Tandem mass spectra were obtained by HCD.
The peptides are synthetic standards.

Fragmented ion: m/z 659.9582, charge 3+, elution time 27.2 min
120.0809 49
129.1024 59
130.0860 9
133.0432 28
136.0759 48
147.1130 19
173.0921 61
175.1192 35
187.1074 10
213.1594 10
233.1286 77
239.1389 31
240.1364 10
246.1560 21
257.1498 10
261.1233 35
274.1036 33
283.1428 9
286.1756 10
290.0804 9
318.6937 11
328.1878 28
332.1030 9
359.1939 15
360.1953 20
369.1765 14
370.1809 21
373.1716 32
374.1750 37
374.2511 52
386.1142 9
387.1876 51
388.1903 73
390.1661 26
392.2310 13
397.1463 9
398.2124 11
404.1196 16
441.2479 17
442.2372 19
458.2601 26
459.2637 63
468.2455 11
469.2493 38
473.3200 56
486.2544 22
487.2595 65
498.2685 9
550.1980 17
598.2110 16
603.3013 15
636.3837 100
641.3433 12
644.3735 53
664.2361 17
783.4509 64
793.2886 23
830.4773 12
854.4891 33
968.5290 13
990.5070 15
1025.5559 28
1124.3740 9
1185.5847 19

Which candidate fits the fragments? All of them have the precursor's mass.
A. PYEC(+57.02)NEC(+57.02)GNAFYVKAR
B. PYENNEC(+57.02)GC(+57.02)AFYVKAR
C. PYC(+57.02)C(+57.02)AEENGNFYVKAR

The answer is PYEC(+57.02)NEC(+57.02)GNAFYVKAR, option A.

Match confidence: confident, 99%
Peaks accounted for: 175.1192 y1, 246.1560 y2, 374.2511 y3, 473.3200 y4, 636.3837 y5, 318.6937 y5^2+, 783.4509 y6, 392.2310 y6^2+, 854.4891 y7, 968.5290 y8, 1025.5559 y9, 1185.5847 y10, 261.1233 b2, 390.1661 b3, 550.1980 b4, 664.2361 b5, 793.2886 b6, 1124.3740 b9, 233.1286 a2, 290.0804 int(EC(+57.02)), 332.1030 int(C(+57.02)GN), 120.0809 Imm-F, 133.0432 Imm-C(cam), 136.0759 Imm-Y